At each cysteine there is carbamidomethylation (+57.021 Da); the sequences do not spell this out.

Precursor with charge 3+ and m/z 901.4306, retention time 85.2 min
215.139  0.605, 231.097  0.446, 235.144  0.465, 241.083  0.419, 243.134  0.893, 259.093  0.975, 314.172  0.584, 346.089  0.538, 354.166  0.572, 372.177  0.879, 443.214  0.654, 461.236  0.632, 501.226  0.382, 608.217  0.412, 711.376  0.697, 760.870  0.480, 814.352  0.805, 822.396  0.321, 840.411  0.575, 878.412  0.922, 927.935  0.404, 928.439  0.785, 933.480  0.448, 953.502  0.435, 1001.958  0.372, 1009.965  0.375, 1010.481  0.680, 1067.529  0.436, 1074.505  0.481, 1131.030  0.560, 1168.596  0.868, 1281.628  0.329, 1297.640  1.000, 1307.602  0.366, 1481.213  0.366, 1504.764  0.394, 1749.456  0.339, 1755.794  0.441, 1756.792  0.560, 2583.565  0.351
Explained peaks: 314.17 (b(3)), 346.09 (int. DDD), 354.17 (int. LEE-H2O), 372.18 (int. LEE), 443.21 (b(4)), 461.24 (y(4)), 711.38 (y(6)), 822.40 (y(7)-H2O), 840.41 (y(7)), 878.41 (y(15)²⁺), 927.94 (y(16)²⁺), 928.44 (y(16)²⁺ 13C), 953.50 (y(8)), 1067.53 (y(9)), 1168.60 (y(10)), 1297.64 (y(11)), 1307.60 (y(22)-NH3²⁺), 1755.79 (y(15)), 1756.79 (y(15) 13C)
Candidate: ALEELEYVDDDIETNLEHLANEK - 99%
Elemental formula: C116H180N28O46 | Precursor mass error: +3.4 ppm | Matched intensity: 52% | Backbone bonds with an ion: 11 of 22 | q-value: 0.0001

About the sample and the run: The enzyme used for digestion was trypsin. Ions fragmented via HCD.